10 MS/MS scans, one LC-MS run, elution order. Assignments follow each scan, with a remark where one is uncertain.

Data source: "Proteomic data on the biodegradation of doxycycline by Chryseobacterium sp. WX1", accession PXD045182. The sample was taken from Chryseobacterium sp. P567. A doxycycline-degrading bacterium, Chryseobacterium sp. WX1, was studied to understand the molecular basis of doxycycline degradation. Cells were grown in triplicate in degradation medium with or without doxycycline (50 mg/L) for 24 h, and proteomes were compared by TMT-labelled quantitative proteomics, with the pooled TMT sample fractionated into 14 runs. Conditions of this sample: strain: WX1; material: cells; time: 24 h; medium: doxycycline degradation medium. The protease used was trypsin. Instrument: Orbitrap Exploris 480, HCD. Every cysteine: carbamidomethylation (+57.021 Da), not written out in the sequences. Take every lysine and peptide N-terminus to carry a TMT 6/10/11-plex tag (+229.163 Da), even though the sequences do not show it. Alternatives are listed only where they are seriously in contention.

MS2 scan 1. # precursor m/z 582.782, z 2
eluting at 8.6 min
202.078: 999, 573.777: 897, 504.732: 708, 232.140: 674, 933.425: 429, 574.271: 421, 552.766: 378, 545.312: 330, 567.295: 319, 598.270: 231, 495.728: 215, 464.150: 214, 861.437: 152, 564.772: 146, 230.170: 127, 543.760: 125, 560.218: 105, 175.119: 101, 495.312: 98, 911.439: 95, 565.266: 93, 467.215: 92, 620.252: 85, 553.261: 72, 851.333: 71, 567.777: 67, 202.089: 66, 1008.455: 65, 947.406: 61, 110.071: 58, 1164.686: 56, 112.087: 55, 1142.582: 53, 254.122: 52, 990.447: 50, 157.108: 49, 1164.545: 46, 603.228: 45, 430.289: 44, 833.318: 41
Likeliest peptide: SLDHNDGR with a sodium ion in place of a proton (+21.982 Da); the site is not settled (high, 90%)
Protein: Uncharacterized protein (EU348_07950, A0A411DL69); Measured neutral mass: 1163.549 Da
Interpreted peaks: prec-18^2+ 573.78 | y2 232.14 | b6 933.43 | prec-17^2+ 574.27 | b3 567.30 | y5 598.27 | b7^2+ 495.73 | cleaved tag 230.17 | y1 175.12 | b6^2+ 467.22 | Imm-H 110.07 | Imm-R-17 112.09 | b7 990.45 | y1-18 157.11 | b2 430.29

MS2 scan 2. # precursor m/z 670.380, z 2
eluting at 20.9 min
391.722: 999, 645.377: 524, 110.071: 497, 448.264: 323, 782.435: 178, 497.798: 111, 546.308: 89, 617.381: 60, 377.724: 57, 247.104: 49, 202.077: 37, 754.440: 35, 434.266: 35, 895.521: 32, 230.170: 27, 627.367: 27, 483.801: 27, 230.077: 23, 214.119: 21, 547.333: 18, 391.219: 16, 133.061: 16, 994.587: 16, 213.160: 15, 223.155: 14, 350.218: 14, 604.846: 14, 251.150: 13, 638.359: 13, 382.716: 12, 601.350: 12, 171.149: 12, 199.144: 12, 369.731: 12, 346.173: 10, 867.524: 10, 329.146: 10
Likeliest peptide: TGGTVHIVVNN (very high, 99%)
Monoisotopic mass: 1338.7459 Da; Matched intensity: 93%; Measured neutral mass: 1338.745 Da; Cleavage: one end was not made by the enzyme
Interpreted peaks: b6^2+ 391.72 | b5 645.38 | Imm-H 110.07 | b7^2+ 448.26 | b6 782.44 | b8^2+ 497.80 | b4 546.31 | a5 617.38 | y2 247.10 | a6 754.44 | b7 895.52 | cleaved tag 230.17 | b5-18 627.37 | y2-17 230.08 | internal-VN 214.12 | b9^2+ 547.33 | y1 133.06 | b8 994.59 | internal-IV 213.16 | internal-HI-28 223.16 | internal-VHI 350.22 | internal-HI 251.15 | b6-18^2+ 382.72 | internal-VV-28 171.15 | internal-VV 199.14 | y3 346.17 | a7 867.52 | y3-17 329.15

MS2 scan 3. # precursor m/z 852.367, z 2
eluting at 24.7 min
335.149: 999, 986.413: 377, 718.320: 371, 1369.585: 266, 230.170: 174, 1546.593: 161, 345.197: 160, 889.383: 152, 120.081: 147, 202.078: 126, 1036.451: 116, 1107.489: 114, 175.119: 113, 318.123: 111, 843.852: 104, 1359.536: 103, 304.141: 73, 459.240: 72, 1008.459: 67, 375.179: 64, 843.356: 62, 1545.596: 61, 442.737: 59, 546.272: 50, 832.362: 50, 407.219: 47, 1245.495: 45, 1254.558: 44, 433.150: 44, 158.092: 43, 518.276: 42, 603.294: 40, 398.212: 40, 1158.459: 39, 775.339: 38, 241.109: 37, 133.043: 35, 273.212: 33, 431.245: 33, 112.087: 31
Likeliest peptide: DNSGN[Deamidated]GGGFAFDCR (very high, 99%)
Monoisotopic mass: 1702.7208 Da; Matched intensity: 85%; Protein: ATP-binding protein (EU348_17585, A0A411DRD4); Measured neutral mass: 1702.719 Da
Interpreted peaks: y2 335.15 | y9 986.41 | b5 718.32 | b12 1369.59 | cleaved tag 230.17 | b1 345.20 | b8 889.38 | Imm-F 120.08 | b9 1036.45 | b10 1107.49 | y1 175.12 | y2-17 318.12 | prec-17^2+ 843.85 | y13 1359.54 | b2 459.24 | a9 1008.46 | prec-18^2+ 843.36 | b3 546.27 | b7 832.36 | y12 1245.50 | b11 1254.56 | y3-17 433.15 | y1-17 158.09 | a3 518.28 | b4 603.29 | y11 1158.46 | b6 775.34 | Imm-C(cam) 133.04 | a2 431.25 | Imm-R-17 112.09

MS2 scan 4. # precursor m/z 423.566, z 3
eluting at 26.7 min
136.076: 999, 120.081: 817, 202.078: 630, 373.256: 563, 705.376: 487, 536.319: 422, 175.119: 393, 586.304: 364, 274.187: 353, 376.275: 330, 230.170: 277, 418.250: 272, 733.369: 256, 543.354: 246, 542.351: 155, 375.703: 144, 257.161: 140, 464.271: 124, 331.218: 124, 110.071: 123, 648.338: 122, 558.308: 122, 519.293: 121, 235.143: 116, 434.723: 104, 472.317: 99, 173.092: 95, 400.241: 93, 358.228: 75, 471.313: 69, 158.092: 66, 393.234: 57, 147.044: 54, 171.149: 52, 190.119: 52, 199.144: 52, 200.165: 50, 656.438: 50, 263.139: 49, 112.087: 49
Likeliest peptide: TSE[Dehydrated]GFYVVR (moderate, 75%); alternatively TS[Dehydrated]EGFYVVR (very low, 10%)
Positional isomers that this scan does not fully resolve.
Measured neutral mass: 1267.676 Da
Interpreted peaks (best match): Imm-Y 136.08 | Imm-F 120.08 | y3 373.26 | a5 705.38 | y4 536.32 | y1 175.12 | b4 586.30 | y2 274.19 | cleaved tag 230.17 | b2 418.25 | b5 733.37 | y2-17 257.16 | b1 331.22 | a4 558.31 | y4-17 519.29 | internal-YV-28 235.14 | b2-18 400.24 | y1-17 158.09 | internal-VV-28 171.15 | internal-VV 199.14 | internal-YV 263.14 | Imm-R-17 112.09

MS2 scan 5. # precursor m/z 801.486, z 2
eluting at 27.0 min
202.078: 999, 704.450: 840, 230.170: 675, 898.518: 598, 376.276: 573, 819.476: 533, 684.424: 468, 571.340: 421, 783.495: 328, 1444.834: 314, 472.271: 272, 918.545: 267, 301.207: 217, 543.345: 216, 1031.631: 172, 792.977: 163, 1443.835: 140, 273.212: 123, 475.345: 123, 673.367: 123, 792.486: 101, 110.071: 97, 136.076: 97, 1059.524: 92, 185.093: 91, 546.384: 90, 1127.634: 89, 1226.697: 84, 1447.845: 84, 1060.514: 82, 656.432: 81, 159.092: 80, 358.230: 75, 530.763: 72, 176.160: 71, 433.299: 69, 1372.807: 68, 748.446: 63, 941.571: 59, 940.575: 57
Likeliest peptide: AGNVIVN[Deamidated]GTAVK (very high, 99%)
Monoisotopic mass: 1600.9554 Da; Matched intensity: 71%; Protein: Pseudouridine synthase (EU348_14015, A0A411DTX6); Measured neutral mass: 1600.957 Da
Interpreted peaks: y5 704.45 | cleaved tag 230.17 | b7 898.52 | y1 376.28 | y6 819.48 | b5 684.42 | b4 571.34 | b6 783.50 | b3 472.27 | y7 918.55 | b1 301.21 | a4 543.35 | y8 1031.63 | prec-17^2+ 792.98 | a1 273.21 | y2 475.35 | prec-18^2+ 792.49 | y3 546.38 | b10 1127.63 | b11 1226.70 | a5 656.43 | b2 358.23

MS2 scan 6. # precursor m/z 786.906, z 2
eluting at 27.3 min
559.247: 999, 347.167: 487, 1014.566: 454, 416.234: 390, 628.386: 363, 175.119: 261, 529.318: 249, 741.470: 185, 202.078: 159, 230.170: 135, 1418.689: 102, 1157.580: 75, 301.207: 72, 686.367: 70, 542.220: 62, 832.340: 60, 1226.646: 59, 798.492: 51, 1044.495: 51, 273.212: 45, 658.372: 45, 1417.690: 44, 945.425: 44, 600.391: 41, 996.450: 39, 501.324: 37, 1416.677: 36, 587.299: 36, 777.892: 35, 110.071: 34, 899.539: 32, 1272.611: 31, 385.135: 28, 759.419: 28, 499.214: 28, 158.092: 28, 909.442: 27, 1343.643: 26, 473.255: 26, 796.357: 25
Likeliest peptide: ADIVIGTDPDGDR (very high, 99%)
Monoisotopic mass: 1571.7994 Da; Matched intensity: 85%; Measured neutral mass: 1571.797 Da; Cleavage: one end was not made by the enzyme
Interpreted peaks: y5 559.25 | y3 347.17 | b8 1014.57 | b2 416.23 | b4 628.39 | y1 175.12 | b3 529.32 | b5 741.47 | cleaved tag 230.17 | y11 1157.58 | b1 301.21 | y5-17 542.22 | y8 832.34 | b10 1226.65 | b6 798.49 | y10 1044.50 | a1 273.21 | y9 945.43 | a4 600.39 | a3 501.32 | b7 899.54 | y12 1272.61 | internal-DPDG 385.14 | y1-17 158.09

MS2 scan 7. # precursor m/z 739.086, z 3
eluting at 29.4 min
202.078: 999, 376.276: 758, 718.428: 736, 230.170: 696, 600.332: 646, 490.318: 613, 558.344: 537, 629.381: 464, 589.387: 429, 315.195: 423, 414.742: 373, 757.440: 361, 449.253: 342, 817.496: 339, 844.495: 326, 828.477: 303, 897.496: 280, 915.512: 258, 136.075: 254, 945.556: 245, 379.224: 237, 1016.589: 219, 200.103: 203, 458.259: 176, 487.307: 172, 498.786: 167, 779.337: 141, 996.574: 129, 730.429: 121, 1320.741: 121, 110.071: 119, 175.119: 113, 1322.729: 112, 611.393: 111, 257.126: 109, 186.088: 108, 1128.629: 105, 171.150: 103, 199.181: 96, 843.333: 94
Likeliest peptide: SVAAAQASVNAAQVEVNK (very high, 99%)
Monoisotopic mass: 2214.2374 Da; Matched intensity: 58%; Protein: Efflux RND transporter periplasmic adaptor subunit (EU348_22140, A0A411DTL4); Measured neutral mass: 2214.236 Da; Cleavage: one end was not made by the enzyme
Interpreted peaks: y1 376.28 | y4 718.43 | cleaved tag 230.17 | y2 490.32 | b4 558.34 | b5 629.38 | y3 589.39 | b6 757.44 | y5 817.50 | b7 828.48 | b8-18 897.50 | b8 915.51 | y6 945.56 | y7 1016.59 | internal-AQ 200.10 | b3 487.31 | b9-18 996.57 | internal-NAA 257.13 | internal-NA 186.09 | b10 1128.63

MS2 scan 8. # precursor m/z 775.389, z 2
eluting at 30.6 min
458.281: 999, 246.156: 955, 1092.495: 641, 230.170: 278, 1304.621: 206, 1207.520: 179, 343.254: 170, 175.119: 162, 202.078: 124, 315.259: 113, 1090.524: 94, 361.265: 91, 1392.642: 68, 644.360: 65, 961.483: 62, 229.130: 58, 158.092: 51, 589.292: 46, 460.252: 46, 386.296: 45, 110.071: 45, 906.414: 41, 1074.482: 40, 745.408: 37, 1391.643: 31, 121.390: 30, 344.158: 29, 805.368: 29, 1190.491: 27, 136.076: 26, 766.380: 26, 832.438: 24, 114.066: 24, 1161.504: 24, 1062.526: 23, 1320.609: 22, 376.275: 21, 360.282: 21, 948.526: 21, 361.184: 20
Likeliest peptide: LN[Deamidated]WTSEEVDAR (very high, 99%)
Monoisotopic mass: 1548.7623 Da; Matched intensity: 88%; Measured neutral mass: 1548.763 Da
Interpreted peaks: b2 458.28 | y2 246.16 | y9 1092.50 | cleaved tag 230.17 | b9 1304.62 | y10 1207.52 | b1 343.25 | y1 175.12 | a1 315.26 | b7 1090.52 | b3 644.36 | b6 961.48 | y2-17 229.13 | y1-17 158.09 | y5 589.29 | y4 460.25 | y8 906.41 | y9-18 1074.48 | b4 745.41 | y3-17 344.16 | y7 805.37 | y10-17 1190.49 | prec-18^2+ 766.38 | b5 832.44 | a7 1062.53 | y3 361.18

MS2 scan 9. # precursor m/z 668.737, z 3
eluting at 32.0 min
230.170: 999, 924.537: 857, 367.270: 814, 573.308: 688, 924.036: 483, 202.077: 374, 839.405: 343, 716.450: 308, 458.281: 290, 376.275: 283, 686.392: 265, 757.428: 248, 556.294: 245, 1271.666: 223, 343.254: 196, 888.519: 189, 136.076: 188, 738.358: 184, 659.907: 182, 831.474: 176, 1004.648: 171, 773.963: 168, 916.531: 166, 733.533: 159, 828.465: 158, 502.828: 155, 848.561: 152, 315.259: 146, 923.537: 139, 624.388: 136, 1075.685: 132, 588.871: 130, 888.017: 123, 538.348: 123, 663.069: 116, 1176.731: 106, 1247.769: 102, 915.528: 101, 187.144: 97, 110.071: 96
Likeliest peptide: IN[Deamidated]DIAATAGVDKK (very high, 99%)
Monoisotopic mass: 2003.1871 Da; Matched intensity: 64%; Measured neutral mass: 2003.189 Da
Interpreted peaks: cleaved tag 230.17 | y2^2+ 367.27 | b3 573.31 | y10^2+ 716.45 | b2 458.28 | y1 376.28 | b4 686.39 | b5 757.43 | b11 1271.67 | b1 343.25 | y9^2+ 659.91 | y12^2+ 831.47 | y5 1004.65 | y11^2+ 773.96 | y2 733.53 | b6 828.47 | y5^2+ 502.83 | y3 848.56 | a1 315.26 | y8^2+ 624.39 | y6 1075.69 | y7^2+ 588.87 | y6^2+ 538.35 | y7 1176.73 | y8 1247.77

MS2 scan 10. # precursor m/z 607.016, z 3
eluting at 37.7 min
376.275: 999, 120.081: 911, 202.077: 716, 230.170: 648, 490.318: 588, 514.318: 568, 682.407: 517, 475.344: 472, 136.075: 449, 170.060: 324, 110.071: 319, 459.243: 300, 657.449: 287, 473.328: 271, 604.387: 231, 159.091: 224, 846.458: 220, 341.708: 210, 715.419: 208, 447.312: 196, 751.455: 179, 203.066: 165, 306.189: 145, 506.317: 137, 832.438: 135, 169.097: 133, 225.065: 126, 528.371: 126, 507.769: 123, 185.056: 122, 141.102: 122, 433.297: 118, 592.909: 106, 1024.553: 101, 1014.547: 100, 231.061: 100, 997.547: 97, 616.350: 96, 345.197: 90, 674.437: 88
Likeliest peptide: LGNPAISN[Deamidated]AFEVK (very high, 98%)
Monoisotopic mass: 1818.0293 Da; Matched intensity: 43%; Protein: Porin family protein (EU348_02500, A0A411DIB1); Measured neutral mass: 1818.026 Da
Interpreted peaks: y1 376.28 | Imm-F 120.08 | cleaved tag 230.17 | b3 514.32 | b5 682.41 | y2 475.34 | y3 604.39 | y4 751.46 | y7 1024.55 | b8 997.55